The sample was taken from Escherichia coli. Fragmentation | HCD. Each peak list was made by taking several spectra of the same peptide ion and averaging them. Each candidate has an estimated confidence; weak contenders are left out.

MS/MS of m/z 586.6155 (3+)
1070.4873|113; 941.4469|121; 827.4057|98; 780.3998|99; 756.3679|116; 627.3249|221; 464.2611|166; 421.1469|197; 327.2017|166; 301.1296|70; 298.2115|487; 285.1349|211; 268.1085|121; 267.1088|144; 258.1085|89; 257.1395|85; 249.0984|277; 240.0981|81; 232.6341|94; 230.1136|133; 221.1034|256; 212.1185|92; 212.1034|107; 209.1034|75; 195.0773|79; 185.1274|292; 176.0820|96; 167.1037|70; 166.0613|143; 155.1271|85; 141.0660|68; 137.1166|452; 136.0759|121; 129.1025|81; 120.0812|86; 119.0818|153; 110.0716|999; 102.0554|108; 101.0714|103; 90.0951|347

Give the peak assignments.
y1 +R[Label:13C(6)15N(4)] 185.1274
y3 +AA 327.2017
y4 +H 464.2611
y4 2+ 232.6341
y5 +Y 627.3249
y6 +E 756.3679
y7 +A 827.4057
y8 +N 941.4469
y9 +E 1070.4873
b2 +EH 267.1088
b2-H2O 249.0984
b4-H2O 421.1469
a1 102.0554
int(HA) 209.1034
int(YH) 301.1296
Imm-H 110.0716
Imm-Y 136.0759

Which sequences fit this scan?
EHGDLK[Label:13C(6)15N(2)]ENAEYHAAR[Label:13C(6)15N(4)] (secure, 99%)